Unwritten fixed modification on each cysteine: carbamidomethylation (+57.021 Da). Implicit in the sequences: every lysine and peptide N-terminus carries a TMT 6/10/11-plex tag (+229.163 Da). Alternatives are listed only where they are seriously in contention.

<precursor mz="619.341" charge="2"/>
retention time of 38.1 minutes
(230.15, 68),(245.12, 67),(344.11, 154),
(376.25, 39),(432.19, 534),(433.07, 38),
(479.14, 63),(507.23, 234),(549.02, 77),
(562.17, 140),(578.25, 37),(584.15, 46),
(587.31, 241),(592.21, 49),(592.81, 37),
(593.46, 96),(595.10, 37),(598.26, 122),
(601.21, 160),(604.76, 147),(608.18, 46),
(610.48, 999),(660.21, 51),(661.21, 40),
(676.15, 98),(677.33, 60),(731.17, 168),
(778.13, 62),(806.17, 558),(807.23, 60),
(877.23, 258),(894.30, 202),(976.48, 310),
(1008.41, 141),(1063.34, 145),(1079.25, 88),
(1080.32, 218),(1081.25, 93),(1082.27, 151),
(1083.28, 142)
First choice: NYLGEAVSR (confidence 99%)
Formula: C51[13C]4H89N14[15N]O17
Monoisotopic mass: 1236.6665 Da
Share of listed intensity explained: 65%
Order not shown by the fragments: L3-E5
Explained peaks: 432.19: y4; 731.17: y7; 894.30: y8; 344.11: b1; 507.23: b2; 806.17: b5; 877.23: b6; 976.48: b7; 1063.34: b8; 245.12: y2-NH3; 601.21: y6-NH3; 660.21: b4-NH3; 479.14: a2; 592.21: a3; 610.48: precursor-H2O^2+; 433.07: y4 13C; 807.23: b5 13C

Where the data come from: The sample under study is from Mus musculus. The sample was digested using trypsin. For these spectra the fragmentation method was CID. The fragment scans are low resolution (about ±0.5 m/z).